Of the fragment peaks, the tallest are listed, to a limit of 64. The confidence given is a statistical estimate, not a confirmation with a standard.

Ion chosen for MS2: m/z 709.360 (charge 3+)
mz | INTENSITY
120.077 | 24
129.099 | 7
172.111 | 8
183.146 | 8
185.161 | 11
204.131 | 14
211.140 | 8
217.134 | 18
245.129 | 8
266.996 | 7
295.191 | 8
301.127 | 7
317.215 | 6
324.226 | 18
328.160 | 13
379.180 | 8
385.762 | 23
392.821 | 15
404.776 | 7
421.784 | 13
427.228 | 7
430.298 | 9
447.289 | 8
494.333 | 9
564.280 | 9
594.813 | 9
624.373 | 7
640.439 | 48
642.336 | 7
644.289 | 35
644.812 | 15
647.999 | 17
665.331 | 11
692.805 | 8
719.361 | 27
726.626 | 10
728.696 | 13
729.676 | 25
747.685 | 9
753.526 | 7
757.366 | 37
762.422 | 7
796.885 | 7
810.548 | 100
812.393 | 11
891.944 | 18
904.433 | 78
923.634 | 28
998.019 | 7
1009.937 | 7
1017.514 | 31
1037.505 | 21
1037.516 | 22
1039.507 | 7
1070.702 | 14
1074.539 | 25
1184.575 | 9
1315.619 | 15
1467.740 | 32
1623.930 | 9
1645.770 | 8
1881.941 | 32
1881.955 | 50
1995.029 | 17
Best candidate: no reliable match
Neutral mass: 2125.058 Da

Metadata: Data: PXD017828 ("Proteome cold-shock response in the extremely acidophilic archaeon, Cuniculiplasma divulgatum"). The sample originates from Cuniculiplasma divulgatum. Conditions of this sample: strain: S5 (JCM 30642T); material: cells; medium: modified DSMZ medium 88. Digestion was done with trypsin.